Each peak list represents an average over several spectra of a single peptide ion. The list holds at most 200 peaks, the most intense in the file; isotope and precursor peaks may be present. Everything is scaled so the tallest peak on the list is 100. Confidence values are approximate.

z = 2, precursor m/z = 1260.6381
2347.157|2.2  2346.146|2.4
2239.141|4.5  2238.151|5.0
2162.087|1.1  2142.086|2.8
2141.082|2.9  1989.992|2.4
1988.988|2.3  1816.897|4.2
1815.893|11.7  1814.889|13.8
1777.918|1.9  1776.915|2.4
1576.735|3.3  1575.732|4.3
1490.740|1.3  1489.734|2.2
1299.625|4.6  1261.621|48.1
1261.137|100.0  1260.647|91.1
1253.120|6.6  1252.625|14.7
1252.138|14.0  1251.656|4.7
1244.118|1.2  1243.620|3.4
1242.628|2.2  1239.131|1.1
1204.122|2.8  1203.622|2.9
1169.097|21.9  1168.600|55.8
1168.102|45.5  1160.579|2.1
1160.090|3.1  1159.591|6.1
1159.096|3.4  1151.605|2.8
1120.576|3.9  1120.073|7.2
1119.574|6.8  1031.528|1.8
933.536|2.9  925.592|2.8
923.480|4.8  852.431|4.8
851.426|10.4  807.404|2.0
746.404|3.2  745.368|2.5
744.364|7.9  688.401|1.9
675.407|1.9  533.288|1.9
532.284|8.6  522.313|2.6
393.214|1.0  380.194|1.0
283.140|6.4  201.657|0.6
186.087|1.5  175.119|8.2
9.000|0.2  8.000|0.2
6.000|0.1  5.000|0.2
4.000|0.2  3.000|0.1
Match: NAPPPTKPVETQTQSTVPDKNDR [0.75]; else NAPPPTKPVETQTQSTVPN(+0.98)KNDR [0.15]
Fragment matches (top candidate):
175.119  y1
186.087  b2
283.140  b3
380.194  b4
393.214  internal-PPPT
532.284  y4
533.288  y4 isotope
744.364  y6
745.368  y6 isotope
1119.574  y20++
1120.073  y20++ isotope
1120.576  y20++ 2nd isotope
1159.096  y21-H2O++
1159.591  y10
1160.579  y10 isotope
1168.102  y21++
1168.600  y21++ isotope
1169.097  y21++ 2nd isotope
1203.622  y22++
1204.122  y22++ isotope
1242.628  b12-H2O
1243.620  b12-NH3
1252.138  prec-NH3++
1252.625  prec-NH3++ isotope
1253.120  prec-NH3++ 2nd isotope
1260.647  prec++
1261.137  prec++ isotope
1261.621  prec++ 2nd isotope
1776.915  b17
1777.918  b17 isotope
1814.889  y16
1815.893  y16 isotope
1816.897  y16 2nd isotope
1988.988  b19
1989.992  b19 isotope
2141.082  y19
2142.086  y19 isotope
2238.151  y20
2239.141  y20 isotope
2346.146  b22
2347.157  b22 isotope

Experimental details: The biological source of the sample is Escherichia coli. Fragmentation by HCD.